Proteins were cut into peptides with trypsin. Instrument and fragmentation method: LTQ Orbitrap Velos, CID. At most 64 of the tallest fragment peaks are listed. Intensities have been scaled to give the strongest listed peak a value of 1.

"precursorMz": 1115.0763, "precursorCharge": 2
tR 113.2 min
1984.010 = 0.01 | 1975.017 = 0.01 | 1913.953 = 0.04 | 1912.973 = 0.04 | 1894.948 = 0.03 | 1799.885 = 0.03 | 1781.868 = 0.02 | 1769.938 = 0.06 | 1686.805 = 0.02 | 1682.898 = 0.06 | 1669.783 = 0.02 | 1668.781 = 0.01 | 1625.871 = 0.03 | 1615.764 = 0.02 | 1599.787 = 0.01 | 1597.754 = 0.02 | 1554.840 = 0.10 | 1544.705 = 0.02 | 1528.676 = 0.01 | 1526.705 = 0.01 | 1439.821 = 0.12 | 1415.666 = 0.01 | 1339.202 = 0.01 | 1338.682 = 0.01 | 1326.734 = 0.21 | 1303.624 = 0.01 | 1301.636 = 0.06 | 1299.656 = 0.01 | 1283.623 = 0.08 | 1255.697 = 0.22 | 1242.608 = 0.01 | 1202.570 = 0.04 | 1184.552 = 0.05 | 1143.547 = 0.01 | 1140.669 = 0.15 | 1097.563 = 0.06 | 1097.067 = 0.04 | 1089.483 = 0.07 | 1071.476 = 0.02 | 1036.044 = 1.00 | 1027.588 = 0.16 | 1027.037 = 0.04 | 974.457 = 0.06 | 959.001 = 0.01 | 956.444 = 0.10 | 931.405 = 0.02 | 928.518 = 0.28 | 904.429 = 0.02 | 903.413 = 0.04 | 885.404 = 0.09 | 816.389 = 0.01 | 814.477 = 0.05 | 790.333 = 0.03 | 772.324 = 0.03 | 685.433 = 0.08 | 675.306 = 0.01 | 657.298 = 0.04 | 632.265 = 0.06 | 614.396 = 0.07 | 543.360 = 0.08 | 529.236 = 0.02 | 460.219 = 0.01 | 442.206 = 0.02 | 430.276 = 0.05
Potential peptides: {"GTPGFSGADLAN[Deamidated]LVNEAALLAAR": "very high, 99%"}
Intensity explained: 91%
Backbone bonds with an ion: 19 of 22
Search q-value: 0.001
Stretches of unproven order: G1-T2, P3-G4, A22-R23
Fragment ions:
430.276 y4
543.360 y5 +L
614.396 y6 +A
685.433 y7 +A
814.477 y8 +E
928.518 y9 +N
1027.588 y10 +V
1140.669 y11 +L
1255.697 y12 +N[Deamidated]
1326.734 y13 +A
1439.821 y14 +L
1554.840 y15 +D
1625.871 y16 +A
1682.898 y17 +G
1769.938 y18 +S
959.001 y19++ +F
1036.044 y21++ +PG
460.219 b5
675.306 b8 +SGA
790.333 b9 +D
903.413 b10 +L
974.457 b11 +A
1089.483 b12 +N[Deamidated]
1202.570 b13 +L
1301.636 b14 +V
1415.666 b15 +N
1544.705 b16 +E
1615.764 b17 +A
1686.805 b18 +A
1799.885 b19 +L
1912.973 b20 +L
1984.010 b21 +A
1027.037 y21-H2O++
442.206 b5-H2O
529.236 b6-H2O
657.298 b8-H2O
772.324 b9-H2O
885.404 b10-H2O
956.444 b11-H2O
1071.476 b12-H2O
1184.552 b13-H2O
1283.623 b14-H2O
1526.705 b16-H2O
1597.754 b17-H2O
1668.781 b18-H2O
1669.783 b18-NH3
1781.868 b19-H2O
1894.948 b20-H2O